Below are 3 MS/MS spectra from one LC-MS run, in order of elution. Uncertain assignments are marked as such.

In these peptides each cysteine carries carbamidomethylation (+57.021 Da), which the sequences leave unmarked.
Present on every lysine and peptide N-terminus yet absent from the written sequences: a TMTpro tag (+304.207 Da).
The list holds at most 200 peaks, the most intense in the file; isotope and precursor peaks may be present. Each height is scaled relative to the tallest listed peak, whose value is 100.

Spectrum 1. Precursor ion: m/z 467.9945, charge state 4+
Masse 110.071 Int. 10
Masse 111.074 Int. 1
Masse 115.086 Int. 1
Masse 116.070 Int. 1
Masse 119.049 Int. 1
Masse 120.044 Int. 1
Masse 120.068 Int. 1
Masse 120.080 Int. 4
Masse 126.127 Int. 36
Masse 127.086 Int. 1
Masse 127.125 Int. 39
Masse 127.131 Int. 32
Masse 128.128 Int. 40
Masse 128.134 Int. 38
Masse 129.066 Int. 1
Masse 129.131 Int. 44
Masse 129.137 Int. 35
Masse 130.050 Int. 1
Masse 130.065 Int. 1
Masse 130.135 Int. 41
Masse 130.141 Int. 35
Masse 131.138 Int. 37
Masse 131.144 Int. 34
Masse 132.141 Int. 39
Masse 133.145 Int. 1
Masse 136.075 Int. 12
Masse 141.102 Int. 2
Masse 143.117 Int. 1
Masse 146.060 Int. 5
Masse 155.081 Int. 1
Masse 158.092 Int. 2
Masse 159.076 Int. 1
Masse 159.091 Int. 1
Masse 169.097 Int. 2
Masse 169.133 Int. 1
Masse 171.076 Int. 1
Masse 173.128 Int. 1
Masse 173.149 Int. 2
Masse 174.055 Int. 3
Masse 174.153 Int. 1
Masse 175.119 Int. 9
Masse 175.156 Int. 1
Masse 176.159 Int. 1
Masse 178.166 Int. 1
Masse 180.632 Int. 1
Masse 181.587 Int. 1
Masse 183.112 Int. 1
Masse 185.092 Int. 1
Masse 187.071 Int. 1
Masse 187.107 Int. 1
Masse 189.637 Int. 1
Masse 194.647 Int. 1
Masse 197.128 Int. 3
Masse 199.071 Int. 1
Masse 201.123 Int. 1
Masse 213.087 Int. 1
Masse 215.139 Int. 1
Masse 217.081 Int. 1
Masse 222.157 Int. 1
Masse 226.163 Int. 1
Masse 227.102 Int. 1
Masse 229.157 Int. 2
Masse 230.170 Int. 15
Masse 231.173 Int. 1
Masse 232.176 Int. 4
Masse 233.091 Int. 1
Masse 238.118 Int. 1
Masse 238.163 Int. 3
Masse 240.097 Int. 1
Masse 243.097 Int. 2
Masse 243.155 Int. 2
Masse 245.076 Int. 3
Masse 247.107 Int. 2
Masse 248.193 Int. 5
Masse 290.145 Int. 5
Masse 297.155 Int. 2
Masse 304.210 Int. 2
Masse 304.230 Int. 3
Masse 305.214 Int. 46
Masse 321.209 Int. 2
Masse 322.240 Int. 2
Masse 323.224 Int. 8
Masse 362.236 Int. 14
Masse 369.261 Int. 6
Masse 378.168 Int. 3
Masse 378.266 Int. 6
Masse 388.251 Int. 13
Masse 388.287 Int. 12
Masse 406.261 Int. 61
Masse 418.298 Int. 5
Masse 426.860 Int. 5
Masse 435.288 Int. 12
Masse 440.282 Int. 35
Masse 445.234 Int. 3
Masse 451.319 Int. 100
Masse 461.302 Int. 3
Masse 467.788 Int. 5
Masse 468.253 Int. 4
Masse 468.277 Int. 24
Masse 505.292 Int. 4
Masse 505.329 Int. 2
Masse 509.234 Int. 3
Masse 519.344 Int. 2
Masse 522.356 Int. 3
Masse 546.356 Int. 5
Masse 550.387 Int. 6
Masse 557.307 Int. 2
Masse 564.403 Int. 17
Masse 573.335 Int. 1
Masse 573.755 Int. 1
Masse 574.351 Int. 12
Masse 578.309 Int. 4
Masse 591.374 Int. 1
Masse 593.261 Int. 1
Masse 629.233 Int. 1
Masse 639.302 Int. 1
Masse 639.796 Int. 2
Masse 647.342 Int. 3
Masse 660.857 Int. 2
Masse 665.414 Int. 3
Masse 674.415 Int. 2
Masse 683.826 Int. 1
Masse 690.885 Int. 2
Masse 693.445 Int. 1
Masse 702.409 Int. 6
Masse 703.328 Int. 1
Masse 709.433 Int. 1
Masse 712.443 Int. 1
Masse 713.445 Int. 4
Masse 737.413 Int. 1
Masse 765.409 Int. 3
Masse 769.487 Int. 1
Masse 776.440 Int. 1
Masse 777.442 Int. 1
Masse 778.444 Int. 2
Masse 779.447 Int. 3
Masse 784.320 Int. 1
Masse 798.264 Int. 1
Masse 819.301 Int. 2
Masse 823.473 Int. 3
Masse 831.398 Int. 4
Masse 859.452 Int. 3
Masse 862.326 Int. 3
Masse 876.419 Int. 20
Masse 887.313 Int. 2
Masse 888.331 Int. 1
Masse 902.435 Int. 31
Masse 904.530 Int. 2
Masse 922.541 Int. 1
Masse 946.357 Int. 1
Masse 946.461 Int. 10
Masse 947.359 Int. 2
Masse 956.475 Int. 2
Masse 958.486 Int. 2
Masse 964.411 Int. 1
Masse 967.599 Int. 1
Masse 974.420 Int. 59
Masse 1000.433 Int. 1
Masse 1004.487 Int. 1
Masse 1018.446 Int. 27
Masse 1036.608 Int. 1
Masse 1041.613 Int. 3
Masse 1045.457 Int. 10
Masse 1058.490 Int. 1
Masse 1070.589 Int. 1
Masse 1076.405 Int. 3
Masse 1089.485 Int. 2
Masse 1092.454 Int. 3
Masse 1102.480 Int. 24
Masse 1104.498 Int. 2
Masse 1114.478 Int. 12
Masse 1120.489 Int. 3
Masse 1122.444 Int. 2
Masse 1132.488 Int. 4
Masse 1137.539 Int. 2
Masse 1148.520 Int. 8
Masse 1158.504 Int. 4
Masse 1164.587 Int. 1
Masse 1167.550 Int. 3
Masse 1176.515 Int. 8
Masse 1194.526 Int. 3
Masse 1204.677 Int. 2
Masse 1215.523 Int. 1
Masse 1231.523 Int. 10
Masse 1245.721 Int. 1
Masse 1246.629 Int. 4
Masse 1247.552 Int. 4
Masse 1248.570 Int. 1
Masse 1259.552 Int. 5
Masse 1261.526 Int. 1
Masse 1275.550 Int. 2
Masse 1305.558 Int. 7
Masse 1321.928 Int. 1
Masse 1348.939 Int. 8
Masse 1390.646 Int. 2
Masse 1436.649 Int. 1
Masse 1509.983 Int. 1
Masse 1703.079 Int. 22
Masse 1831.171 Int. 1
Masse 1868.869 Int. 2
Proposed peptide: TPAQYDASELK with a calcium ion in place of two protons (+37.947 Da) (unlocalised) [90%]
Peak labels: 451.32 is y1, 406.26 is b1, 305.21 is intact tag, 129.13 is reporter ion, 130.14 is reporter ion, 128.13 is reporter ion, 132.14 is reporter ion, 127.13 is reporter ion, 128.13 is reporter ion, 131.14 is reporter ion, 126.13 is reporter ion, 130.14 is reporter ion, 129.14 is reporter ion, 131.14 is reporter ion, 127.13 is reporter ion, 1018.45 is b6, 564.40 is y2, 136.08 is imm(Y), 574.35 is b3, 1176.52 is b8, 1148.52 is a8, 1305.56 is b9, 378.27 is a1, 702.41 is b4, 546.36 is a3, 1158.50 is b8-H2O, 1167.55 is y7, 1089.49 is b7, 674.42 is a4, 639.80 is y8-NH3 2+, 297.16 is int PAQ, 1004.49 is y6, 683.83 is y9 2+, 639.30 is y8-H2O 2+, 693.45 is y3, 1000.43 is b6-H2O, 133.15 is reporter ion, 226.16 is y1 2+

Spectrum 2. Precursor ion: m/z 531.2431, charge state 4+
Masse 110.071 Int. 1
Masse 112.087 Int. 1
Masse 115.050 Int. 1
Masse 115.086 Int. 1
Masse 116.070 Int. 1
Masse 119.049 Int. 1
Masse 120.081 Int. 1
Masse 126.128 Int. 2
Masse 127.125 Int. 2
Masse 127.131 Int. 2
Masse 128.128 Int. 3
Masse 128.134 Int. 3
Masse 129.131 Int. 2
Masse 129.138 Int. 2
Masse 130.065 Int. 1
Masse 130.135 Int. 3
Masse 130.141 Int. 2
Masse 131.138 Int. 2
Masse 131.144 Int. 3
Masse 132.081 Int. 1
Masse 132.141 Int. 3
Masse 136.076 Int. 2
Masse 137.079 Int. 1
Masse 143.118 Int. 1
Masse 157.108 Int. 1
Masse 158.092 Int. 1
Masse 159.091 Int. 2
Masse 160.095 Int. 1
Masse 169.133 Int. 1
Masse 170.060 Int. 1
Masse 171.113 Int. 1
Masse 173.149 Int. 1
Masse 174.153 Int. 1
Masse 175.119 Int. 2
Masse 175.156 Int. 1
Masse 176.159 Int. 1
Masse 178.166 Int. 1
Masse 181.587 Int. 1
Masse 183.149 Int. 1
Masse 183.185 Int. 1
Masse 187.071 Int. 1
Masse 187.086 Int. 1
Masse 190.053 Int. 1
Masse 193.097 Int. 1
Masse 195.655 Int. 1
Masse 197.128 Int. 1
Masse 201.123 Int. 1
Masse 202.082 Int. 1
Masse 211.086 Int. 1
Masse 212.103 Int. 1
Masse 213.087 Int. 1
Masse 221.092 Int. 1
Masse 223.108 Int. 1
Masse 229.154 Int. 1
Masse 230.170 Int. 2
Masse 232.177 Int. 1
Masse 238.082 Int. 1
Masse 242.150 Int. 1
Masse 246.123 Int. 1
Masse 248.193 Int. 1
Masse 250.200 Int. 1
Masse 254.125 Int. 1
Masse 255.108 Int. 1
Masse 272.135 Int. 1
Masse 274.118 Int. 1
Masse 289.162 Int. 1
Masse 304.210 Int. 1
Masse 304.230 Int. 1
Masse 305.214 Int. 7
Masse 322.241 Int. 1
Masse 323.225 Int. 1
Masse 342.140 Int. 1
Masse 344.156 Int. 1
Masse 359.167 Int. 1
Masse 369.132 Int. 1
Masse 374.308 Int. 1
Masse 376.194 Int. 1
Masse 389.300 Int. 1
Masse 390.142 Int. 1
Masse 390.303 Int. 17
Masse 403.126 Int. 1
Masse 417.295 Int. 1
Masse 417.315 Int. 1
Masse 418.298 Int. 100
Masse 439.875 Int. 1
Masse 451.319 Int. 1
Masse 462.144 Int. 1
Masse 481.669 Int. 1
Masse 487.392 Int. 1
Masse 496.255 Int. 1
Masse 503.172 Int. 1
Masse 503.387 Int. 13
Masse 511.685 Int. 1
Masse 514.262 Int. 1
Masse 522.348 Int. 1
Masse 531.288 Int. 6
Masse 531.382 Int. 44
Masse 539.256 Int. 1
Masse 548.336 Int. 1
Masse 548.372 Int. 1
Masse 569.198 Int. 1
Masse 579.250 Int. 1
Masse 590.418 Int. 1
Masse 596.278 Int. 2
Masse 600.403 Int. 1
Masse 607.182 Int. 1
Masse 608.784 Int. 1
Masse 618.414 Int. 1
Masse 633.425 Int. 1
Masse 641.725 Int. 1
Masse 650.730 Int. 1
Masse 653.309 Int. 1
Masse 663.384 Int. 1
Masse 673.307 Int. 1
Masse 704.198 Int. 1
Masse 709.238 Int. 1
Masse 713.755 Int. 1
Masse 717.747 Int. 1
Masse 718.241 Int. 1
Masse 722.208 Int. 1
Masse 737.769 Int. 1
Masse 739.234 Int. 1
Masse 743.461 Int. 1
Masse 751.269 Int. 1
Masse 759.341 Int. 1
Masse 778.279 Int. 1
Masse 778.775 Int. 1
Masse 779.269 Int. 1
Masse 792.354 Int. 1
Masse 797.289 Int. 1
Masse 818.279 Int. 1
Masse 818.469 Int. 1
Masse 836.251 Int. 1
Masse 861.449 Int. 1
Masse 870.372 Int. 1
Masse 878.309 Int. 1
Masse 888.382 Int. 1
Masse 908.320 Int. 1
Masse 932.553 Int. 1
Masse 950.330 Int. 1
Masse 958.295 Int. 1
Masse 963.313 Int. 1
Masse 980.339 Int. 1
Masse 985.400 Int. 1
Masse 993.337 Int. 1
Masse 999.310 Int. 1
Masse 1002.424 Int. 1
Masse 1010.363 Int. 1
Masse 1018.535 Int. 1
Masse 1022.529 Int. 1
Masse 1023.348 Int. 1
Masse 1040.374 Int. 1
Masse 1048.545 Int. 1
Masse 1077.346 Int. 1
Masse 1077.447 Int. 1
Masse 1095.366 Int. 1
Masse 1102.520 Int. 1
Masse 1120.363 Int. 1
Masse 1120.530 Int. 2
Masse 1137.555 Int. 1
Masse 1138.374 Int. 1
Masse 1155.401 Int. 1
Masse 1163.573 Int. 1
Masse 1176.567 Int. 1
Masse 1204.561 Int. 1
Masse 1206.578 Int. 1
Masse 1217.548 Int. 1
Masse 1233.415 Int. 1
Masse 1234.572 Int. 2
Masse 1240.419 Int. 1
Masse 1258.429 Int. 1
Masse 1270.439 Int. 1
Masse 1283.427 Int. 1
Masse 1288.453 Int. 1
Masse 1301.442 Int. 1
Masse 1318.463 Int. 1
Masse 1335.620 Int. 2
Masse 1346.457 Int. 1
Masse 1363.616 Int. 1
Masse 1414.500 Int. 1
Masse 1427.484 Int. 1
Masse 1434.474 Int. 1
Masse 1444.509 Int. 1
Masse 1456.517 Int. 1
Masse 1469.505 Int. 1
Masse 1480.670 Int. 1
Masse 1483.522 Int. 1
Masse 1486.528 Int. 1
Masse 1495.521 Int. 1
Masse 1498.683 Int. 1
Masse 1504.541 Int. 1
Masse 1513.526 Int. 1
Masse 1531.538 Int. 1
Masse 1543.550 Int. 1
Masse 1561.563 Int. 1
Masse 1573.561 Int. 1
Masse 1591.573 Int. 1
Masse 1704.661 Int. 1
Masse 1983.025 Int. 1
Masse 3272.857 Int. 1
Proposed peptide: LISWYDNEYGYSNR and a calcium ion in place of two protons (+37.947 Da), position not fixed by the fragments [40%] / something else [60%]
Peak labels: 418.30 is b1, 390.30 is a1, 503.39 is a2, 305.21 is intact tag, 128.13 is reporter ion, 132.14 is reporter ion, 128.13 is reporter ion, 130.14 is reporter ion, 131.14 is reporter ion, 130.14 is reporter ion, 129.14 is reporter ion, 131.14 is reporter ion, 129.13 is reporter ion, 127.13 is reporter ion, 1120.53 is b6, 159.09 is imm(W), 126.13 is reporter ion, 596.28 is y5, 127.13 is reporter ion, 136.08 is imm(Y), 1234.57 is b7, 175.12 is y1, 1335.62 is a8, 376.19 is y3, 618.41 is b3, 1318.46 is y10, 1591.57 is y12, 272.14 is y2-NH3, 1363.62 is b8, 1573.56 is y12-H2O, 759.34 is y6, 539.26 is y4, 1155.40 is y9, 1504.54 is y11, 246.12 is int SW-CO, 600.40 is b3-H2O, 650.73 is y10-H2O 2+, 1486.53 is y11-H2O, 1206.58 is a7, 158.09 is y1-NH3, 1301.44 is y10-NH3, 1138.37 is y9-NH3, 1217.55 is b7-NH3, 193.10 is int YG-CO, 274.12 is int SW, 289.16 is y2, 569.20 is y9-H2O 2+, 359.17 is y3-NH3, 870.37 is y7-H2O, 157.11 is y1-H2O, 579.25 is y5-NH3, 221.09 is int YG, 590.42 is a3, 112.09 is imm(R-NH3), 160.10 is imm(W) M+1, 888.38 is y7, 1704.66 is y13, 202.08 is int SN, 985.40 is y8-NH3, 1102.52 is b6-H2O, 137.08 is imm(Y) M+1, 201.12 is int IS, 1002.42 is y8

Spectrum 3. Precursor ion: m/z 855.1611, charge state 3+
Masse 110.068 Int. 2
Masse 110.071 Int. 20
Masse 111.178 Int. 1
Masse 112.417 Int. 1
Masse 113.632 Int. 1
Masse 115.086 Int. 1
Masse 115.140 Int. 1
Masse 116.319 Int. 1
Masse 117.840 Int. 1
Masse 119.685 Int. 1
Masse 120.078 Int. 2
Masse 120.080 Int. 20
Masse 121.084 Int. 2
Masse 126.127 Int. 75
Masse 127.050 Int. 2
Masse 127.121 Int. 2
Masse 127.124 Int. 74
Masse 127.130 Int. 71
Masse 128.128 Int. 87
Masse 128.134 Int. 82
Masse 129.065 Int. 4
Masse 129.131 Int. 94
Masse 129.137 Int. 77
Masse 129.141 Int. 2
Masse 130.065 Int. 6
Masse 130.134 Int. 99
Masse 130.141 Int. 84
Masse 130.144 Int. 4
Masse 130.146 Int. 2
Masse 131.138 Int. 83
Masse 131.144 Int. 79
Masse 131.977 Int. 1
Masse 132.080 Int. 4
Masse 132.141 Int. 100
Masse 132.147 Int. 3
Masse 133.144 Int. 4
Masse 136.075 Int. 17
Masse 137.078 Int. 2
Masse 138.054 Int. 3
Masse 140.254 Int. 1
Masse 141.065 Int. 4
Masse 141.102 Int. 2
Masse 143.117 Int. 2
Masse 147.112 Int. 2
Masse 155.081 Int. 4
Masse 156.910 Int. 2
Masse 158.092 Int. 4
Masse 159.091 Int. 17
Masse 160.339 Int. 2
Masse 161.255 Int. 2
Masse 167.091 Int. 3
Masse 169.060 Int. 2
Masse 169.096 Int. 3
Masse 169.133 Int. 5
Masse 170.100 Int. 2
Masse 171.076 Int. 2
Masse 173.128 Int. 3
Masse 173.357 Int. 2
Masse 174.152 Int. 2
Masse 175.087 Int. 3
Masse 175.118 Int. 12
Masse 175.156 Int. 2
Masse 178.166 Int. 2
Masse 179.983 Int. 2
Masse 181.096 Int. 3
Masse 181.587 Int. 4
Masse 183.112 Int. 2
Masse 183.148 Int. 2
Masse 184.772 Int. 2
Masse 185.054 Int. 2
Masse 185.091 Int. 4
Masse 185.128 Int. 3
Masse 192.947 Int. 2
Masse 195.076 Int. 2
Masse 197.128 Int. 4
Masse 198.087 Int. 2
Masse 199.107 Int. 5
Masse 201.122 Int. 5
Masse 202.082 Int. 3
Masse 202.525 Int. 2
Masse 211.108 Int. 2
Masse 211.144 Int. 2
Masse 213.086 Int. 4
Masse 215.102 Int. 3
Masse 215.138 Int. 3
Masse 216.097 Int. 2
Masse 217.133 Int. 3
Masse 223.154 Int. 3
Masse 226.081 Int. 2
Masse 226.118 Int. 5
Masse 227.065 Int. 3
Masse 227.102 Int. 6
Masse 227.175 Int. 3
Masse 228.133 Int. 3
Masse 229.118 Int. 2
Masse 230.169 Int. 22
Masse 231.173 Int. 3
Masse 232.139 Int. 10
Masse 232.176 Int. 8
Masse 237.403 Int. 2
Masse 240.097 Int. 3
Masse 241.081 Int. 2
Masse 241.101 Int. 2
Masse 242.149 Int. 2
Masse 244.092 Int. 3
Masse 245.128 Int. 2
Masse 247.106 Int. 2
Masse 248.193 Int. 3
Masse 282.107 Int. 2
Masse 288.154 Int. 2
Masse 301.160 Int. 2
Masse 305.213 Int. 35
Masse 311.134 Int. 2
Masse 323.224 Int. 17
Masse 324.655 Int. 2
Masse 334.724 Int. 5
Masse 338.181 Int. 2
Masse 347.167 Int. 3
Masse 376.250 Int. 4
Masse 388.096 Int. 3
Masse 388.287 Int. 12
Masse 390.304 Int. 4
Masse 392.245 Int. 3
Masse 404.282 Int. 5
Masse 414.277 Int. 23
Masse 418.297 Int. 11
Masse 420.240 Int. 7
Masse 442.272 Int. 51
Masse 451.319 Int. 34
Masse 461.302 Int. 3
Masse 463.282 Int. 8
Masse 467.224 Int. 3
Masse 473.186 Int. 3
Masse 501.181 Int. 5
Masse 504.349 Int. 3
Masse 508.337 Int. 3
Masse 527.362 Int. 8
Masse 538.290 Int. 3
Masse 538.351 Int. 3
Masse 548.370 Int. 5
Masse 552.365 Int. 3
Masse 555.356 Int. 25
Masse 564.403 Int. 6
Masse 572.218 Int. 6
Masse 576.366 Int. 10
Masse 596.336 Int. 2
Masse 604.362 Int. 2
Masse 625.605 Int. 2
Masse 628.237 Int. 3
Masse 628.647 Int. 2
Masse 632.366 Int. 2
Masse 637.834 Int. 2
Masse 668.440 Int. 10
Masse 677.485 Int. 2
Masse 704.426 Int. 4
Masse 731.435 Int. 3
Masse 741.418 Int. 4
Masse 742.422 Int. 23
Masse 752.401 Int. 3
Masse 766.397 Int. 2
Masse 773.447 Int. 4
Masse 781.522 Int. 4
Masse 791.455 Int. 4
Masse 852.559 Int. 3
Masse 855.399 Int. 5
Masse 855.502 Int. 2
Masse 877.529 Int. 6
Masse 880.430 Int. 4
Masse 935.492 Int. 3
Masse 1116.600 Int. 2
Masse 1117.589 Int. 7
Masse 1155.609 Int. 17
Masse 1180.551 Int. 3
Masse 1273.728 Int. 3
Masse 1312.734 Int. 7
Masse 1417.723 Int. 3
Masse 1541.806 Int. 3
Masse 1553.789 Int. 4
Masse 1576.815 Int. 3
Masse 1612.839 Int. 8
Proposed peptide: HILLAVANDEELNQLLK plus a sodium ion in place of a proton (+21.982 Da), site not determined [90%]
Peak labels: 132.14 is reporter ion, 130.13 is reporter ion, 129.13 is reporter ion, 128.13 is reporter ion, 130.14 is reporter ion, 131.14 is reporter ion, 128.13 is reporter ion, 131.14 is reporter ion, 129.14 is reporter ion, 126.13 is reporter ion, 127.12 is reporter ion, 127.13 is reporter ion, 442.27 is b1, 305.21 is intact tag, 451.32 is y1, 555.36 is b2, 414.28 is a1, 110.07 is imm(H), 668.44 is b3, 1612.84 is y11, 527.36 is a2, 564.40 is y2, 334.72 is b3 2+, 781.52 is b4, 130.14 is reporter ion, 133.14 is reporter ion, 852.56 is b5, 1273.73 is b9, 132.15 is reporter ion, 1541.81 is y10, 677.49 is y3, 127.12 is reporter ion, 242.15 is int AVA, 766.40 is b11 2+, 130.15 is reporter ion, 129.14 is reporter ion

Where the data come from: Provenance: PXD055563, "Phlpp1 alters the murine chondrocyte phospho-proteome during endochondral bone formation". Source species: Mus musculus. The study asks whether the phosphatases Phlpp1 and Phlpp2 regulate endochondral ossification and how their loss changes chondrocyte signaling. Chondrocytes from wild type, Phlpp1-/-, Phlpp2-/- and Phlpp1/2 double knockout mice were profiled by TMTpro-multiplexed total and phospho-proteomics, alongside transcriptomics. Sample details: material: chondrocytes; extract: total protein (unenriched); fraction: 11. For digestion, trypsin was used. For these measurements the instrument was Orbitrap Fusion Lumos.